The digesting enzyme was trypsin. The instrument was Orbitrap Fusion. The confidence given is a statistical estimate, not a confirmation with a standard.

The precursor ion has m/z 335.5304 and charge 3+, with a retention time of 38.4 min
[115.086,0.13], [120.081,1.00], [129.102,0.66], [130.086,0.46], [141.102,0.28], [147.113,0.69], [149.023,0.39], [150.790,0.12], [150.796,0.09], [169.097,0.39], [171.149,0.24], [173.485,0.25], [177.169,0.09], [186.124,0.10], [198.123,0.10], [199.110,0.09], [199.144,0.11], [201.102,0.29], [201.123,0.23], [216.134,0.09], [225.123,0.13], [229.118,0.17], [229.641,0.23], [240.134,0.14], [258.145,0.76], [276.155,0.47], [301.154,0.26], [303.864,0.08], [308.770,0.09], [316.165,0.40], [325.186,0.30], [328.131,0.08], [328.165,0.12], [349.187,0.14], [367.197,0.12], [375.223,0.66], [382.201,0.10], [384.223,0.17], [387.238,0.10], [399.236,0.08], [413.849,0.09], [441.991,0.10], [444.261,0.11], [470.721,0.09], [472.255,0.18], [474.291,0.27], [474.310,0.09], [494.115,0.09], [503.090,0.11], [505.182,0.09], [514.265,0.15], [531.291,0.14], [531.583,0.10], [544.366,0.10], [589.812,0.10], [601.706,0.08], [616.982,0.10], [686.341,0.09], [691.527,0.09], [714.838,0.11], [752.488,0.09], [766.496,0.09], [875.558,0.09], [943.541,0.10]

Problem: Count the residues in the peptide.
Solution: Residue count: 9.

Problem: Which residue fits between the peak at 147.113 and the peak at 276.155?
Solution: The peaks are 129.042 apart, matching glutamate (E) with residue mass 129.043.

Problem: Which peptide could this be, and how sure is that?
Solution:
#1 SKPAFVVEK (0.99)

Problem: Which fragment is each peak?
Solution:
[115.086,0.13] ?, [120.081,1.00] imm(F), [129.102,0.66] y(1)-H2O, [130.086,0.46] y(1)-NH3, [141.102,0.28] ?, [147.113,0.69] y(1), [149.023,0.39] ?, [150.790,0.12] ?, [150.796,0.09] ?, [169.097,0.39] ?, [171.149,0.24] ?, [173.485,0.25] ?, [177.169,0.09] ?, [186.124,0.10] ?, [198.123,0.10] b(2)-H2O, [199.110,0.09] b(2)-NH3, [199.144,0.11] ?, [201.102,0.29] ?, [201.123,0.23] ?, [216.134,0.09] b(2), [225.123,0.13] ?, [229.118,0.17] ?, [229.641,0.23] ?, [240.134,0.14] ?, [258.145,0.76] y(2)-H2O, [276.155,0.47] y(2), [301.154,0.26] ?, [303.864,0.08] ?, [308.770,0.09] ?, [316.165,0.40] internal PAF, [325.186,0.30] ?, [328.131,0.08] ?, [328.165,0.12] ?, [349.187,0.14] ?, [367.197,0.12] b(4)-NH3, [375.223,0.66] y(3), [382.201,0.10] ?, [384.223,0.17] b(4), [387.238,0.10] ?, [399.236,0.08] ?, [413.849,0.09] ?, [441.991,0.10] ?, [444.261,0.11] internal KPAF, [470.721,0.09] ?, [472.255,0.18] ?, [474.291,0.27] y(4), [474.310,0.09] ?, [494.115,0.09] ?, [503.090,0.11] ?, [505.182,0.09] ?, [514.265,0.15] b(5)-NH3, [531.291,0.14] b(5), [531.583,0.10] ?, [544.366,0.10] ?, [589.812,0.10] ?, [601.706,0.08] ?, [616.982,0.10] ?, [686.341,0.09] ?, [691.527,0.09] ?, [714.838,0.11] ?, [752.488,0.09] ?, [766.496,0.09] ?, [875.558,0.09] ?, [943.541,0.10] ?

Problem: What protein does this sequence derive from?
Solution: Chloroplast nucleosome assembly protein-like (cnapl, A2BCY1), residues 263 to 271.

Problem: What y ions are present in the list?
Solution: y1, y2, y3 and y4.

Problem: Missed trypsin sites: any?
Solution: No, none.